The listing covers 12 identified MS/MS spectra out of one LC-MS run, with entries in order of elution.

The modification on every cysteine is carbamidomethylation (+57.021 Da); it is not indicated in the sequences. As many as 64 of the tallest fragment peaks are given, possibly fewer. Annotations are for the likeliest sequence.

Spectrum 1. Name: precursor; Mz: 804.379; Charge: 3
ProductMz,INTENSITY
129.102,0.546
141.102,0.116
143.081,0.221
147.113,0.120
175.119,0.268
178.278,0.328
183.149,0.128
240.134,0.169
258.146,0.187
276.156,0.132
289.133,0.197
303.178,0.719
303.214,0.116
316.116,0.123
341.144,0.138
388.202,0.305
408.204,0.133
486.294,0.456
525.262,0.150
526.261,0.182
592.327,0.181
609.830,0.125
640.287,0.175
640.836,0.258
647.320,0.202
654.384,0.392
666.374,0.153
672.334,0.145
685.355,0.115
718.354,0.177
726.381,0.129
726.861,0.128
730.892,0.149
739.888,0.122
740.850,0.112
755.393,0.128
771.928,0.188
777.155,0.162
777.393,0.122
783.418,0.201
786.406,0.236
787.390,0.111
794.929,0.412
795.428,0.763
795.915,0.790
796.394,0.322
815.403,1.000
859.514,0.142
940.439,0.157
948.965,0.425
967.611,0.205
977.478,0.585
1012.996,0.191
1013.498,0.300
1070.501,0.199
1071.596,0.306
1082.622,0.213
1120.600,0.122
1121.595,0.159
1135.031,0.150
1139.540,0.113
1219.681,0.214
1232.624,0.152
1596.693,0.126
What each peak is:
143.081	b2
175.119	y1
240.134	int(PAA)
303.178	y2
316.116	int(AED)
341.144	int(DAGP)
408.204	y8++
647.320	y6
718.354	y7
815.403	y8
940.439	y18-NH3++
948.965	y18++
977.478	y19++
1012.996	y20++
1013.498	y20++ iso1
1070.501	y21++
1135.031	y22++
1139.540	b12
Interpretation: AAEDAGPAQTRAEEAQPAAGTDQR
P(correct): 90%

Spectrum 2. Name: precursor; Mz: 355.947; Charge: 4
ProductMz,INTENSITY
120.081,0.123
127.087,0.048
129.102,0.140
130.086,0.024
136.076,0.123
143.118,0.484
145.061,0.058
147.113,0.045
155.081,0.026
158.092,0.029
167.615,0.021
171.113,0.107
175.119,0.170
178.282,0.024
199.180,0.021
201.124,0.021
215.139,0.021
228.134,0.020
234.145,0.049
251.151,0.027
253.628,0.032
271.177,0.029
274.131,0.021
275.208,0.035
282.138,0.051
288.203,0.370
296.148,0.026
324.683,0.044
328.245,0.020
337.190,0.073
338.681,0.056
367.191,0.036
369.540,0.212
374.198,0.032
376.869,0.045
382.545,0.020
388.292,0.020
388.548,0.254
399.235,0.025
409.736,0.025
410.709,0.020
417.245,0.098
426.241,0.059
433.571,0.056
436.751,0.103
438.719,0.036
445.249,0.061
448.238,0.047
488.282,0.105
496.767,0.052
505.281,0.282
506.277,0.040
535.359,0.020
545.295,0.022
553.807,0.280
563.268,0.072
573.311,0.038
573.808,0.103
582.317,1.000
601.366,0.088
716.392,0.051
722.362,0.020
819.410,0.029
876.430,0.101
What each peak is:
127.087	int(GP-CO)
143.118	int(GL-CO)
145.061	b2
155.081	int(GP)
158.092	y1-NH3
171.113	int(GL)
175.119	y1
228.134	int(GLG)
271.177	y2-NH3
288.203	y2
337.190	y8+++
369.540	y9+++
388.548	y10+++
399.235	y3-H2O
410.709	b8++
417.245	y3
426.241	y11+++
436.751	y7++
445.249	y12+++
448.238	int(GPHR)
488.282	y4
496.767	y8-NH3++
505.281	y8++
545.295	y9-NH3++
553.807	y9++
573.311	y10-H2O++
573.808	y10-NH3++
582.317	y10++
601.366	y5
716.392	y6
Interpretation: SGLGPHRDLAELR
P(correct): 99%

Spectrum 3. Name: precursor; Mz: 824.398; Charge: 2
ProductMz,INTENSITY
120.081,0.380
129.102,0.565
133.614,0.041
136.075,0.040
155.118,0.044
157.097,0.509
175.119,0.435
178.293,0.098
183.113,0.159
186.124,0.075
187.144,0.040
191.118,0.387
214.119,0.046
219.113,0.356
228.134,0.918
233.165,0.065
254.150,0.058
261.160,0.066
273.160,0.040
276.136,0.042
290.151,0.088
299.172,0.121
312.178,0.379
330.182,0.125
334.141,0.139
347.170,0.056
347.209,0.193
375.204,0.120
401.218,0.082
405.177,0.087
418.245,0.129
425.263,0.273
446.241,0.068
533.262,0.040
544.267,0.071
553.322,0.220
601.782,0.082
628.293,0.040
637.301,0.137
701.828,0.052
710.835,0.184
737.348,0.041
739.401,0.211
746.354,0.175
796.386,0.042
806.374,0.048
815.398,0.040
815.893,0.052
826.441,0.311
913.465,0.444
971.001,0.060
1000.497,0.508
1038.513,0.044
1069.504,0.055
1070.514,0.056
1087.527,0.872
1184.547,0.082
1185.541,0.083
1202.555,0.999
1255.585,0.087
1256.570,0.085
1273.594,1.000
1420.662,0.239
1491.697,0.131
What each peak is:
120.081	imm F
129.102	a2
157.097	b2
175.119	y1
191.118	int(AF-CO)
219.113	int(AF)
228.134	b3
290.151	int(AFA)
312.178	y2
334.141	int(FAD)
347.209	a4
375.204	b4
405.177	int(AFAD)
418.245	a5
425.263	y3
446.241	b5
544.267	y9++
553.322	y4
601.782	y10++
628.293	y11-H2O++
637.301	y11++
701.828	y12-H2O++
710.835	y12++
737.348	b14++
739.401	y5
746.354	y13++
815.398	precursor-H2O++
815.893	precursor-H2O++ iso1
913.465	y7
1000.497	y8
1087.527	y9
1184.547	y10-H2O
1185.541	y10-H2O iso1
1202.555	y10
1255.585	y11-H2O
1256.570	y11-NH3
1273.594	y11
1420.662	y12
1491.697	y13
Interpretation: GVAFADSSSSWQLHR
P(correct): 99%

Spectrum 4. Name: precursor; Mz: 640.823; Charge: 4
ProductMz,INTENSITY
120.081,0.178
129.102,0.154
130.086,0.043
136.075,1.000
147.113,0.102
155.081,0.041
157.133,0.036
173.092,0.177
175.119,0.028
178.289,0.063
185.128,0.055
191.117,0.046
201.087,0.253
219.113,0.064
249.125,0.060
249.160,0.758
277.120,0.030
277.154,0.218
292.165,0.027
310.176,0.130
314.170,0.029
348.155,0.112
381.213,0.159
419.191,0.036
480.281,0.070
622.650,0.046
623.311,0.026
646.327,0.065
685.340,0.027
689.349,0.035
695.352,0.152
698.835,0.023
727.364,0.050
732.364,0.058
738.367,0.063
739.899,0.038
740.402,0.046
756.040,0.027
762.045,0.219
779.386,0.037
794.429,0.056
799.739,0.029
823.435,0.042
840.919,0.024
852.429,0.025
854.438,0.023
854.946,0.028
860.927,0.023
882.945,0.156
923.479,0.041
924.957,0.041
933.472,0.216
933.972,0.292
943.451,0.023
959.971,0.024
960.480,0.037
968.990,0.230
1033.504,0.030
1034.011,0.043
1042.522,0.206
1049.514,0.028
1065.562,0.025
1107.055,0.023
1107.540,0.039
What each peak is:
120.081	imm F
129.102	y1-H2O
130.086	y1-NH3
136.075	imm Y
147.113	y1
155.081	int(AT-H2O)
157.133	int(LA-CO)
173.092	int(AT)
185.128	int(LA)
191.117	int(FA-CO)
201.087	int(AE)
219.113	int(FA)
249.125	int(EF-CO)
249.160	a2
277.120	int(EF)
277.154	b2
292.165	y2-H2O
310.176	y2
314.170	int(LAE)
348.155	int(AEF)
381.213	y3
419.191	int(AEFA)
480.281	y4
622.650	y17+++
646.327	y18+++
727.364	b20+++
738.367	y20+++
739.899	y13++
740.402	y13++ iso1
762.045	y21+++
799.739	y22+++
854.438	y15++
854.946	y15++ iso1
882.945	y16++
923.479	y8
924.957	y17-NH3++
933.472	y17++
933.972	y17++ iso1
960.480	y18-NH3++
968.990	y18++
1034.011	y19-NH3++
1042.522	y19++
1065.562	y10
1107.055	y20++
Interpretation: YLAEFATGNDRKEAAENSLVAYK
P(correct): 99%

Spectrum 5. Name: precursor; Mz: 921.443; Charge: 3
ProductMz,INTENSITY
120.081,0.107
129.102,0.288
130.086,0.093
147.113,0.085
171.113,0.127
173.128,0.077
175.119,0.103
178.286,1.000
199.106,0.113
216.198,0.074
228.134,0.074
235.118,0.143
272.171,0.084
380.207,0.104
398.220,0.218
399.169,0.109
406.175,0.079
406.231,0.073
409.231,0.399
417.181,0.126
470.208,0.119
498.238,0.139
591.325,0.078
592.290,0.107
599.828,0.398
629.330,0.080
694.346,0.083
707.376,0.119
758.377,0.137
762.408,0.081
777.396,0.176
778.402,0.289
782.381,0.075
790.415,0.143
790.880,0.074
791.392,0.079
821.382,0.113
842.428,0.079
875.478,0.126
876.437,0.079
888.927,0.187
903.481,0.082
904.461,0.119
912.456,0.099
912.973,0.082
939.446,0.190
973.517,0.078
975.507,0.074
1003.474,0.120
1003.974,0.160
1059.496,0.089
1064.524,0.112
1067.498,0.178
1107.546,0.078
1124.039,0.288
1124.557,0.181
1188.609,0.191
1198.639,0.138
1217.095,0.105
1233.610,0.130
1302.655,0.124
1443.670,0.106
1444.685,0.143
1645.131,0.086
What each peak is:
171.113	a2
175.119	y1
199.106	b2
272.171	y2
399.169	b4-H2O
409.231	y3
417.181	b4
498.238	b5-H2O
599.828	y11++
629.330	b6
888.927	y17++
939.446	y18++
1003.474	y19++
1003.974	y19++ iso1
1067.498	y20++
1124.039	y21++
1198.639	y11
1217.095	y23++
1444.685	y13
Interpretation: TPMSVLQQTGGSMMDGPGPRIPDHPR
P(correct): 99%

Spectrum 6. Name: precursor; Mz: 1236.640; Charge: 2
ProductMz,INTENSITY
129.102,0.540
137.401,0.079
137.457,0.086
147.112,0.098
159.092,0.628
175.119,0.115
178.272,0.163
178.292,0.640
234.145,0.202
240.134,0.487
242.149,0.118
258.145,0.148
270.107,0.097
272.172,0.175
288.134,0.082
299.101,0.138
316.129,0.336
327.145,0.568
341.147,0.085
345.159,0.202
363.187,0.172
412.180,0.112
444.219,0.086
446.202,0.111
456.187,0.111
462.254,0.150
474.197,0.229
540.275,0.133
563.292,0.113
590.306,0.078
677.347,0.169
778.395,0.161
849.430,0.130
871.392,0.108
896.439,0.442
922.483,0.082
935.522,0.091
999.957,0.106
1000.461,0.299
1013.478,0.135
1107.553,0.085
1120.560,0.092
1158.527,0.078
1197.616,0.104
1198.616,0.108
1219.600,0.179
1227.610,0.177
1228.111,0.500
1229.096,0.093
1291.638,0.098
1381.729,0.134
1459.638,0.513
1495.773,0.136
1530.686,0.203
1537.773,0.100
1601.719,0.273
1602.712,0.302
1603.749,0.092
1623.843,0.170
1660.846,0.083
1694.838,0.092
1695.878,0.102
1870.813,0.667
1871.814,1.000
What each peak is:
129.102	y1-H2O
147.112	y1
234.145	y2
242.149	b2
363.187	y3
462.254	y4
590.306	y5
677.347	y6
778.395	y7
849.430	y8
1107.553	y20-NH3++
1197.616	b10
1198.616	b10 iso1
1228.111	precursor-NH3++
1381.729	b12
1495.773	b13
1623.843	b14
Interpretation: LQQENSILRDALNQATSQVESK
P(correct): 99%

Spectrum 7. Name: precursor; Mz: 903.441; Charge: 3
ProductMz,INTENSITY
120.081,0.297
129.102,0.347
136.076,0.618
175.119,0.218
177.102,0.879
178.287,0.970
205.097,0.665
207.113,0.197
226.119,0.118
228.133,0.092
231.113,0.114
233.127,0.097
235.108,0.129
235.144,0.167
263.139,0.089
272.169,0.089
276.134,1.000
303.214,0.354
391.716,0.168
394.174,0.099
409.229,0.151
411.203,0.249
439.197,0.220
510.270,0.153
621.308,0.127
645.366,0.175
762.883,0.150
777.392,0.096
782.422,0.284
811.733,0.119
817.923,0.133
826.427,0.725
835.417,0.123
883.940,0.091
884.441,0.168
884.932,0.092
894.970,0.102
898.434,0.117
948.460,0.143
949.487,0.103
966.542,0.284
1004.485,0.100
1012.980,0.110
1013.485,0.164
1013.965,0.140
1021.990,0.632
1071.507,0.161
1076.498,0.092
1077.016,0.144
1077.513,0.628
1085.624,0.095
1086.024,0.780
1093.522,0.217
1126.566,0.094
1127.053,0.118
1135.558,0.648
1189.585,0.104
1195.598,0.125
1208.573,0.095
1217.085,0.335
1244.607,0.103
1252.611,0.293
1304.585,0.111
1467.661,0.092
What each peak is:
120.081	imm F
129.102	y1-H2O
136.076	imm Y
177.102	a2
205.097	b2
207.113	int(AY-CO)
228.133	int(VQ)
235.108	int(AY)
235.144	int(YV-CO)
263.139	int(YV)
276.134	b3
303.214	y2
391.716	y6++
411.203	a4
439.197	b4
645.366	y5
782.422	y6
811.733	y20+++
817.923	y14-NH3++
826.427	y14++
883.940	y15++
884.441	y15++ iso1
948.460	y16++
966.542	y8
1012.980	y17-H2O++
1013.485	y17-NH3++
1021.990	y17++
1077.016	y18-H2O++
1077.513	y18-NH3++
1086.024	y18++
1126.566	y19-H2O++
1127.053	y19-NH3++
1135.558	y19++
1208.573	y20-NH3++
1217.085	y20++
1252.611	y21++
Interpretation: GFAYVQFEDVRDAEDALHNLDRK
P(correct): 99%

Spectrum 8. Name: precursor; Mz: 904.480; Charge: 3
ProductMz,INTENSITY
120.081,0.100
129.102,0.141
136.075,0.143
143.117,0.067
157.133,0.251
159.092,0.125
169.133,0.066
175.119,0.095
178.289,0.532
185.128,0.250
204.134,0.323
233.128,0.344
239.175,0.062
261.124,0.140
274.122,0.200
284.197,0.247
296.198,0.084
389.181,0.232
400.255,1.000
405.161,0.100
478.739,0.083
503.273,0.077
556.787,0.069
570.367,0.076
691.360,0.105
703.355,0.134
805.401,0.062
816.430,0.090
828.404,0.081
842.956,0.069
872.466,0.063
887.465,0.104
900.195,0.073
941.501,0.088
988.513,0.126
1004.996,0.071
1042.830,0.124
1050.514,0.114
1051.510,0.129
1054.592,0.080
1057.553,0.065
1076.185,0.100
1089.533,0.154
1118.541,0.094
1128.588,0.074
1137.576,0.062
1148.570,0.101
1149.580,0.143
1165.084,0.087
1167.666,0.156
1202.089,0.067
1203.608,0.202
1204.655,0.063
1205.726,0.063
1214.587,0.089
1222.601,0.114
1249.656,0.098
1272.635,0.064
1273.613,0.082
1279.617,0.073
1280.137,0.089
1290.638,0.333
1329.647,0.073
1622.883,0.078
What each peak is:
129.102	y1-H2O
157.133	a2
185.128	b2
204.134	y2
284.197	b3
400.255	y4
570.367	y6
872.466	y9
941.501	b9
1054.592	b10
1089.533	y11
1165.084	y23++
1167.666	b11
Interpretation: AIVVTDGERILGLGDLGCNGMGIPVGK
P(correct): 90%

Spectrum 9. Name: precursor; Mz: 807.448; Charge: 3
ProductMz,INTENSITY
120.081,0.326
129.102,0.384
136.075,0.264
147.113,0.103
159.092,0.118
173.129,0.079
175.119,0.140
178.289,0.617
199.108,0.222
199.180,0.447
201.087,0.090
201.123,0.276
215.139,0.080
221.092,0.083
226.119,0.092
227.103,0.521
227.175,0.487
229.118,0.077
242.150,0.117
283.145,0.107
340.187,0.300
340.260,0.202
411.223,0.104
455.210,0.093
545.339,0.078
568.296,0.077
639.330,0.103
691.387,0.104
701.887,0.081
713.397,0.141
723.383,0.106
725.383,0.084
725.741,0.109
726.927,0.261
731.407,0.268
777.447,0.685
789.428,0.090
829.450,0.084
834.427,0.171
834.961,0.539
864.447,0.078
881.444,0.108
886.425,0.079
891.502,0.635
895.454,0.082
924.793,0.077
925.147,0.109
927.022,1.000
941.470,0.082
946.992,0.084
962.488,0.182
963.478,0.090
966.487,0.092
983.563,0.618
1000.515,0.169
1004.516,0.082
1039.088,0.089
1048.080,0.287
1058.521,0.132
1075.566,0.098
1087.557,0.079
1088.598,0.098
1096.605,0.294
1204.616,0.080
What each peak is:
120.081	imm F
175.119	y1
199.108	int(TP)
201.123	a2
226.119	int(PQ)
227.103	int(PE)
229.118	b2
242.150	int(QL)
340.187	int(LPE)
411.223	int(PELA)
455.210	b4
568.296	b5
639.330	b6
691.387	y6
726.927	y13++
731.407	y20+++
777.447	y14++
834.961	y15++
891.502	y16++
927.022	y17++
983.563	y18++
1039.088	y19-H2O++
1048.080	y19++
1096.605	y20++
1204.616	b11-NH3
Interpretation: DLPELALDTPRAPQLVGQFIAR
P(correct): 90%

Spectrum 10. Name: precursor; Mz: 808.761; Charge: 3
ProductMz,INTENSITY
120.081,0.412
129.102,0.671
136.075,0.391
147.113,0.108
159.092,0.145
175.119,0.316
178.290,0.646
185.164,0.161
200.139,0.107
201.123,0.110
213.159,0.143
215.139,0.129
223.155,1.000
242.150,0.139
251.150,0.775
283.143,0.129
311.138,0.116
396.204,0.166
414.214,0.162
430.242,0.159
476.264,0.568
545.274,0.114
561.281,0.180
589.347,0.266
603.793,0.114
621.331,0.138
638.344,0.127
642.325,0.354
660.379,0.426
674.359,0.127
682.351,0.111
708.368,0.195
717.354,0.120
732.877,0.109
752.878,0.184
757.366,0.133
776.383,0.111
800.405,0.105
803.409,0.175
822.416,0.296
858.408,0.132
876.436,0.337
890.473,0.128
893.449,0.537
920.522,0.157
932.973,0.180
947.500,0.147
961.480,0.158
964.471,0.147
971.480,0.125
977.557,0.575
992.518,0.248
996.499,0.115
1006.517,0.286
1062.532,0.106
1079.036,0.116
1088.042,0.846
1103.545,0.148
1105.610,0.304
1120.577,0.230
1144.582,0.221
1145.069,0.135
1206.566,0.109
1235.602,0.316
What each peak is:
120.081	imm F
136.075	imm Y
175.119	y1
476.264	y4
589.347	y5
603.793	b11++
660.379	y6
752.878	b14++
800.405	b15-H2O++
920.522	y8
964.471	b9
977.557	y9
1105.610	y10
1206.566	b11
Interpretation: GSQEGTKYIQNLQGLFALPFGR
P(correct): 90%
Another precursor seems to contribute: HIYFITGETKDQVANSAFVER (3+), giving b2 251.150, b3 414.214, b4 561.281, y5 621.331, y6 708.368, y8 893.449, b8 961.480, y9 992.518, y10 1120.577, y11 1235.602

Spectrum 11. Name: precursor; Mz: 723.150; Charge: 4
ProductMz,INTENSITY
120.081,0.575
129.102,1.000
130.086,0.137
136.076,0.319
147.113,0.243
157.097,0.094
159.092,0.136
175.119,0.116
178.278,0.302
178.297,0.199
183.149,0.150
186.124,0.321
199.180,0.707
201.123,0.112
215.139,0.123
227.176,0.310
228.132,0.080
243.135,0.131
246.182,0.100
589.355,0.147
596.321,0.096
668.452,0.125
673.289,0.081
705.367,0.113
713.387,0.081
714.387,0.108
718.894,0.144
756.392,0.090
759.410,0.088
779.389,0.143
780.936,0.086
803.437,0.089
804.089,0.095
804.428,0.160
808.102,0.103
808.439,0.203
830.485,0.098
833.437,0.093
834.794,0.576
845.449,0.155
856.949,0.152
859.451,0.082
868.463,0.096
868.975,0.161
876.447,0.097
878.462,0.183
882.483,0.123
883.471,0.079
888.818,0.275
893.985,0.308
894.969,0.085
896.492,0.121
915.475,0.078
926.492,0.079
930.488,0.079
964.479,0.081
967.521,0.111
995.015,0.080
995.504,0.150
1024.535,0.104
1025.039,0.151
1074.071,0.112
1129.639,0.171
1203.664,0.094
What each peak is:
120.081	imm F
129.102	y1-H2O
130.086	y1-NH3
147.113	y1
243.135	b5++
246.182	y2
589.355	y10++
718.894	y13++
834.794	y23+++
856.949	b17++
859.451	y16-H2O++
868.463	y16++
896.492	y25+++
930.488	b18++
995.015	b19++
Interpretation: TTGKPIEASIRGELSGDFEKLMLAVVK
P(correct): 90%

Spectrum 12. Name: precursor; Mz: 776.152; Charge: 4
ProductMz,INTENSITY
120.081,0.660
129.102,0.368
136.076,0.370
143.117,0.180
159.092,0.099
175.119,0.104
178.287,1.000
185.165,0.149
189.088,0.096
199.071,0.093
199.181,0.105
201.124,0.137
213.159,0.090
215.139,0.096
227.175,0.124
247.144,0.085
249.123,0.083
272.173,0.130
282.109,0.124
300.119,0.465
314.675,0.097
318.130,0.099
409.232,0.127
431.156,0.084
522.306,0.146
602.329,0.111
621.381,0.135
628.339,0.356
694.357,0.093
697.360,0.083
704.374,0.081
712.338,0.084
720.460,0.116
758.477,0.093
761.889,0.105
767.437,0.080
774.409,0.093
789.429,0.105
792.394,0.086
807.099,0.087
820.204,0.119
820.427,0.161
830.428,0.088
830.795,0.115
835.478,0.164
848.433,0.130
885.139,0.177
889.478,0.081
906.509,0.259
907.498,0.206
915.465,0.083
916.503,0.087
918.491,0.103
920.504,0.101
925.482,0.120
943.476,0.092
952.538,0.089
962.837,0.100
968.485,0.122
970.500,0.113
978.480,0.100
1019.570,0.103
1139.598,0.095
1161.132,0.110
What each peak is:
136.076	imm Y
175.119	y1
189.088	a2
199.071	b2-H2O
272.173	y2
300.119	b3-H2O
318.130	b3
409.232	y3
431.156	b4-H2O
522.306	y4
621.381	y5
712.338	b14-NH3++
720.460	y6
807.099	y23+++
830.795	y24+++
835.478	y7
885.139	y25+++
889.478	y8-NH3
906.509	y8
907.498	y17-H2O++
916.503	y17++
Interpretation: DTTMYAVSADSKGLDTVVDLLADVVLHPR
P(correct): 90%

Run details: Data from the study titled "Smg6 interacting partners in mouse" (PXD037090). Source organism: Mus musculus. Conditions of this sample: material: chromatoid body from testis; genotype: Smg6 germ-cell conditional knockout (Ngn3-Cre); extract: DDX4 immunoprecipitation (chromatoid body isolation). Digested with trypsin. Spectra were acquired by HCD fragmentation; the instrument was LTQ Orbitrap Elite.